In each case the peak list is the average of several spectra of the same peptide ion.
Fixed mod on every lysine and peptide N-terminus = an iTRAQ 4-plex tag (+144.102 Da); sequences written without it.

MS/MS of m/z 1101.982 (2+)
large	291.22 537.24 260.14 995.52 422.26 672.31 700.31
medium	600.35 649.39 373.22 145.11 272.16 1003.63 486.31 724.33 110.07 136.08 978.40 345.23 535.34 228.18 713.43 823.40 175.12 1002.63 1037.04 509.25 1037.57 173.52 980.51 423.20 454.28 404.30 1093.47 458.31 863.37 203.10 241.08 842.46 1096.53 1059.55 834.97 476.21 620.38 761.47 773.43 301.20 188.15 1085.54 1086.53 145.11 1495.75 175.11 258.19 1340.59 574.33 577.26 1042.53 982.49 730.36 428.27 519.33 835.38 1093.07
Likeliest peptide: DYNYYDENSMDNIMK (firm)
Modifications: only the fixed ones
Bonds covered: 12 of 14
Order not fixed by the main ion series: S9-D11
Identified fragments: y1 at 291.22, b3 at 537.24, b1 at 260.14, y2 at 422.26, a4 at 672.31, b4 at 700.31, y4 at 649.39, intact tag at 145.11, imm. Y at 136.08, b6 at 978.40, y3 at 535.34, a3 at 509.25, b2 at 423.20, precursor-NH3++ at 1093.47, b5 at 863.37, y8 at 1096.53, y10 at 1340.59, y7 at 982.49, a5 at 835.38

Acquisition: Sample species: Plasmodium falciparum. Note that fragmentation was by HCD.